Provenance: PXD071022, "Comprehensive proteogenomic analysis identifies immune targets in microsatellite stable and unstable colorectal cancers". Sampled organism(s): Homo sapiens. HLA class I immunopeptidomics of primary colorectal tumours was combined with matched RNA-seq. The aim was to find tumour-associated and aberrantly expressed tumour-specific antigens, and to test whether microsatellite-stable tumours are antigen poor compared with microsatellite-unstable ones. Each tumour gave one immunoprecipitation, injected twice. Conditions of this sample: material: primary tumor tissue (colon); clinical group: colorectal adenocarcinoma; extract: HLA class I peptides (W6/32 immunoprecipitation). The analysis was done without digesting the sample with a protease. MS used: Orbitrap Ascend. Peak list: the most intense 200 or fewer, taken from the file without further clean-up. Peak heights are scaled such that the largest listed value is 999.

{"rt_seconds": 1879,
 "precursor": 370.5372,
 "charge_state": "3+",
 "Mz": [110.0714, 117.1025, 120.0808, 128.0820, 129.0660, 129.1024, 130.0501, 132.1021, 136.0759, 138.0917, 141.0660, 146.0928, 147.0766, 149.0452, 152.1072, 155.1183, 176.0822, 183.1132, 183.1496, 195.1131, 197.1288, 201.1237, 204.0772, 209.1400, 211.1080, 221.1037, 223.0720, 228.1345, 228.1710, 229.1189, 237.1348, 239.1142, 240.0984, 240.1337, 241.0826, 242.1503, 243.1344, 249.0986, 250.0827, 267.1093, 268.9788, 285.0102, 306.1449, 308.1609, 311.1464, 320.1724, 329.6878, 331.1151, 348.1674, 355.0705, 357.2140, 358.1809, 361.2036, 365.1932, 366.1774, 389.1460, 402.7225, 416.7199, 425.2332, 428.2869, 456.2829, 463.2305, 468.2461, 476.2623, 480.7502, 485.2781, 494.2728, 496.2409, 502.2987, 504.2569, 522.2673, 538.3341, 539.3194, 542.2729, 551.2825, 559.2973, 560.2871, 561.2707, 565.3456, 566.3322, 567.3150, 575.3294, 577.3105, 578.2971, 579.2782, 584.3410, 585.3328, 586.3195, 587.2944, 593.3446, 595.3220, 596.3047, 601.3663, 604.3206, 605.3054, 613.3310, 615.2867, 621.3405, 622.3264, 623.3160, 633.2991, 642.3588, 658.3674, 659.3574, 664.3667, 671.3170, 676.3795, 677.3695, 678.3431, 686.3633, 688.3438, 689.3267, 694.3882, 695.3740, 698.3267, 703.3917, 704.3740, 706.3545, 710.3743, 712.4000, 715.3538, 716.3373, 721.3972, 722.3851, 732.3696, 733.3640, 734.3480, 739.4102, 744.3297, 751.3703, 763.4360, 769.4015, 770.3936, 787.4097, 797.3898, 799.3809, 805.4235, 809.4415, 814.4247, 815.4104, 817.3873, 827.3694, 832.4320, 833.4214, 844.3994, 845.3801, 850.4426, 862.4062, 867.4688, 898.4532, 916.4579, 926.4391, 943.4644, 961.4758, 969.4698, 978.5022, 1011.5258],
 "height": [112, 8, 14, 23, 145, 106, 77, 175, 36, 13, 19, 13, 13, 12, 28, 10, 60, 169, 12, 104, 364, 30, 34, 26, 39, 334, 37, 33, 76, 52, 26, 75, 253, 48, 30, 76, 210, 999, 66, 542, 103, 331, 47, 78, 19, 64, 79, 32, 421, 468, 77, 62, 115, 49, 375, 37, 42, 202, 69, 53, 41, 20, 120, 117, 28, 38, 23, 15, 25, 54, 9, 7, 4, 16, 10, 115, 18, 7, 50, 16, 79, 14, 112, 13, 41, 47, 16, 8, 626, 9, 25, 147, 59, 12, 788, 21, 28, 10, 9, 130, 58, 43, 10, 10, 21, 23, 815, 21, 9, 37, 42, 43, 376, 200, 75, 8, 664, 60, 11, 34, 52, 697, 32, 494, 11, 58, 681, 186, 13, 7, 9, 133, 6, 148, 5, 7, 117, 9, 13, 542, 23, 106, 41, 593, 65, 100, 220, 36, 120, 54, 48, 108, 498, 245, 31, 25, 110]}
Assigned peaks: 132.1021 [y1 +L]; 267.1093 [b2 +EH]; 366.1774 [b3 +V]; 494.2728 [b4 +K]; 623.3160 [b5 +E]; 722.3851 [b6 +V]; 850.4426 [b7 +Q]; 978.5022 [b8 +Q]; 242.1503 [y2-H2O]; 243.1344 [y2-NH3]; 249.0986 [b2-H2O]; 348.1674 [b3-H2O]; 476.2623 [b4-H2O]; 605.3054 [b5-H2O]; 704.3740 [b6-H2O]; 832.4320 [b7-H2O]; 833.4214 [b7-NH3]; 416.7199 [b7-H2O 2+]; 961.4758 [b8-NH3]; 480.7502 [b8-H2O 2+]; 239.1142 [a2]; 595.3220 [a5]; 694.3882 [a6]; 357.2140 [internal VKE]; 456.2829 [internal VKEV]; 110.0714 [imm. H]
Matches:
1. EHVKEVQQL | 0.99
Modifications: none
Formula: C48H80N14O16
Theoretical neutral mass: 1108.5877 Da
Intensity explained: 39%
Backbone bonds with an ion: 7 of 8
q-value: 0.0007
Measured neutral mass: 1108.590 Da
Order not shown by the fragments: E1-H2